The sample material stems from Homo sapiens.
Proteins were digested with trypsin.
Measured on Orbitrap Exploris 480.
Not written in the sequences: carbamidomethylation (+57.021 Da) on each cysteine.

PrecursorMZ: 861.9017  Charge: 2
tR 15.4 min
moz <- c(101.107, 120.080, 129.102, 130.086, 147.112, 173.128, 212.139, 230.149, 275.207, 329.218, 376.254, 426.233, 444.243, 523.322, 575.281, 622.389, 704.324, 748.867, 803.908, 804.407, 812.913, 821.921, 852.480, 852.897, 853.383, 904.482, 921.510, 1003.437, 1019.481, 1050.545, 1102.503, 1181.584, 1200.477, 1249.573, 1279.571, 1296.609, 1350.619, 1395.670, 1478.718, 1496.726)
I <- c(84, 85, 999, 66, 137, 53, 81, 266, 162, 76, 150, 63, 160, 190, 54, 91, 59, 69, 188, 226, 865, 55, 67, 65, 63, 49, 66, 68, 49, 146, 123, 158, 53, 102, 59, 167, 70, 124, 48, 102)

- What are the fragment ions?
  y1 at 147.11 | y2 at 275.21 | y3 at 376.25 | y4 at 523.32 | y5 at 622.39 | y7 at 852.48 | y8 at 1019.48 | b2 at 230.15 | b3 at 329.22 | b4 at 444.24 | b5 at 575.28 | b6 at 704.32 | b10 at 1200.48 | y1-H2O at 129.10 | y1-NH3 at 130.09 | y9-H3PO4 at 1050.55 | y10-H3PO4 at 1181.58 | y11-H3PO4 at 1296.61 | y12-H3PO4 at 1395.67 | y13-H3PO4 at 1496.73 | y13-H3PO4++ at 748.87 | b2-H2O at 212.14 | b4-H2O at 426.23 | b9-H3PO4 at 1003.44 | b10-H3PO4 at 1102.50 | b11-H3PO4 at 1249.57 | b12-H3PO4 at 1350.62 | b13-H3PO4 at 1478.72 | a1 at 101.11 | precursor-H3PO4++ at 812.91 | precursor-H2O++ at 852.90 | precursor-NH3++ at 853.38 | imm. F at 120.08

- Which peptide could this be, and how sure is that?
  1) KTVDMES(+79.97)TEVFTKK	0.95